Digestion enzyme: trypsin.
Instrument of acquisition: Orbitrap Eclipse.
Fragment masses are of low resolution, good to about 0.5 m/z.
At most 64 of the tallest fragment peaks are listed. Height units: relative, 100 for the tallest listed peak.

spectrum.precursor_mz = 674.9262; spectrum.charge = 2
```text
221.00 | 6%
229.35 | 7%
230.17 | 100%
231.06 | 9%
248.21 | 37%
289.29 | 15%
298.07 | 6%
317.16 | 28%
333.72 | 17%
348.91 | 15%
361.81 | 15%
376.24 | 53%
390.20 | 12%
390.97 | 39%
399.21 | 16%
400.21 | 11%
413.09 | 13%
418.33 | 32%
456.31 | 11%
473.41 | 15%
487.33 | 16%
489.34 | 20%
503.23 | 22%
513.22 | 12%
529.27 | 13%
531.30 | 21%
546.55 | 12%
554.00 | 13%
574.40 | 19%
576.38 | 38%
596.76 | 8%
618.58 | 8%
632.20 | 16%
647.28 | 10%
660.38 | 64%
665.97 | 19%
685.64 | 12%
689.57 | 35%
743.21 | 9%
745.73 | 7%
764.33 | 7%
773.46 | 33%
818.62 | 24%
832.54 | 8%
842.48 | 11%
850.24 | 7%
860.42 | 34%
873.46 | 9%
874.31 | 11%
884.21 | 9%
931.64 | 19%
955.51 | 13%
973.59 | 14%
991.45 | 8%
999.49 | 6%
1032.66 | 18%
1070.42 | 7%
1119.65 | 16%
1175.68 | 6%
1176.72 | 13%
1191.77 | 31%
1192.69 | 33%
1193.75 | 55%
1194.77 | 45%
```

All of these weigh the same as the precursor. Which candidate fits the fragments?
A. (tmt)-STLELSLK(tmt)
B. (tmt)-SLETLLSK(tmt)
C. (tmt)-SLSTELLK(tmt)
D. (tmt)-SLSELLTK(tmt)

Answer: A ((tmt)-STLELSLK(tmt)). Ion matches (b and y): 14 for A, 8 for B, 8 for C and 5 for D.

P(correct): 0.99
Matched peaks: b4 at 660.38; y1 at 376.24; y3 at 576.38; y4 at 689.57; b6 at 860.42; b5 at 773.46; b2 at 418.33; b1 at 317.16; y5 at 818.62; b3 at 531.30; y2 at 489.34; y6 at 931.64; precursor-H2O(2+) at 665.97; y7 at 1032.66; a1 at 289.29; b7 at 973.59; b7-H2O at 955.51; a2 at 390.20; b6-H2O at 842.48; a6 at 832.54